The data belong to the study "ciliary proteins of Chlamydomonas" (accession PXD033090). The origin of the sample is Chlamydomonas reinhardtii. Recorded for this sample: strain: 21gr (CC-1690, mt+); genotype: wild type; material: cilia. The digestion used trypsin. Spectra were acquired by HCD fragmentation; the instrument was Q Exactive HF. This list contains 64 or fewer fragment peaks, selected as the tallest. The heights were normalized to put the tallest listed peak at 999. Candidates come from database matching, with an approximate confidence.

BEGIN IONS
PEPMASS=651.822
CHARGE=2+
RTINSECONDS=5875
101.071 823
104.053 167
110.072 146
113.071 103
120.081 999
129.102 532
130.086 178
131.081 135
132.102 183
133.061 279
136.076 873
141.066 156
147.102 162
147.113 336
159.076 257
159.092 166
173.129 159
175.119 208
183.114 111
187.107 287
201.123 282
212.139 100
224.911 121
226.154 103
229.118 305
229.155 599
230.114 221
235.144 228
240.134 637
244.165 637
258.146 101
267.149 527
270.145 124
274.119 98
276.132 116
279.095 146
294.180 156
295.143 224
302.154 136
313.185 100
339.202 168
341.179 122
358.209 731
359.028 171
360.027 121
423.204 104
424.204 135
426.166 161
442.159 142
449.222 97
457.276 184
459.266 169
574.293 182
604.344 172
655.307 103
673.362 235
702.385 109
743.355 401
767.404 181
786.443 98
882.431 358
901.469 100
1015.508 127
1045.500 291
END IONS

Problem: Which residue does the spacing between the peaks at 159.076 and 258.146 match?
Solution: The match is valine (V): gap 99.070, residue mass 99.068.

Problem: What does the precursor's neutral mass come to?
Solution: The neutral mass is 1301.629 Da, from (m/z − 1.00728) × 2.

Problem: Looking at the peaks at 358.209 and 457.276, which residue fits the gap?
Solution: The peaks are 99.067 apart, matching valine (V) with residue mass 99.068.

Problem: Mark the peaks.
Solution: y1 = 147.11 | y2 = 244.17 | y3 = 358.21 | y4 = 457.28 | y5 = 604.34 | y6 = 767.40 | y7 = 882.43 | y8 = 1045.50 | b2 = 159.08 | b3 = 258.15 | y1-18 = 129.10 | y1-17 = 130.09 | y2-18 = 226.15 | y3-17 = 341.18 | b2-18 = 141.07 | b3-18 = 240.13 | a2 = 131.08 | internal DYF = 426.17 | internal YDY = 442.16 | immonium F = 120.08 | immonium Y = 136.08

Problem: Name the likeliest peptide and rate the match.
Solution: {"GTVYDYFVNPK": "99%"}

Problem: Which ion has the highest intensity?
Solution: Peak at m/z 120.081, assigned immonium F: the immonium ion of phenylalanine.

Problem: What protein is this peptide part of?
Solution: Dynein alpha chain, flagellar outer arm (ODA11, Q39610), residues 2306 to 2316 (other genes whose proteins hold it: 1).

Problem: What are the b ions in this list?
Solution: b2 and b3.

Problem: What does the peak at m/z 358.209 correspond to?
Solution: You are looking at y3 at m/z 358.209, which corresponds to the last 3 residues (NPK), charge 1+.